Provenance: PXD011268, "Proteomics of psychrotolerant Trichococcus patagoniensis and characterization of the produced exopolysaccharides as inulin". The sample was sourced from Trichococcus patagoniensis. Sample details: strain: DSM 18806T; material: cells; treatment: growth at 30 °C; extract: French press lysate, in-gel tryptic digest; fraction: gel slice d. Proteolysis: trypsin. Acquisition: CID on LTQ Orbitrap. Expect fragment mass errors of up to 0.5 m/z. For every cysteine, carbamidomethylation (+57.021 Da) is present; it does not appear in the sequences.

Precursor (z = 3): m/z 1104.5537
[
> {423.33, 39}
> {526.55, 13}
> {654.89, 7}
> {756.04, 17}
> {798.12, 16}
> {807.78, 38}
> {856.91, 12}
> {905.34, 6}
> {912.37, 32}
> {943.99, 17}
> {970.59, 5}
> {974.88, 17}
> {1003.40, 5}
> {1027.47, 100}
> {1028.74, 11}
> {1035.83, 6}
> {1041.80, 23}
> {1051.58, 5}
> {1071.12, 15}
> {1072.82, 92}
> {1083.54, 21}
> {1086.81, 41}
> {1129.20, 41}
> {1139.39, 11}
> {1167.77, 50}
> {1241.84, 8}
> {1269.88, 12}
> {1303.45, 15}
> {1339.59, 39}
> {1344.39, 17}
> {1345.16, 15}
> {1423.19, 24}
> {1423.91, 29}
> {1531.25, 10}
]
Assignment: VLINSPSSQAGIGDLYNNNIASLTLGCGSYGR - highly likely
Error: +4.2 ppm
Matched intensity: 39%
Backbone bonds with an ion: 7 of 31
Protein match: Aldehyde-alcohol dehydrogenase (C8U37_1337, A0A2T5I843)
Position in protein: 405-436
Organism: Trichococcus patagoniensis
Measured neutral mass: 3310.639 Da
Stretches of unproven order: V1-P6, Q9-G11, G13-D14, L15-S22, L23-L25, G26-R32
Peak identities:
756.04: y7
1083.54: y10
1072.82: y20++
1129.20: y21++
1344.39: y26++
798.12: b8
1167.77: b12
1339.59: b14
1269.88: b25-H2O++
856.91: b17-H2O++ or b17-NH3++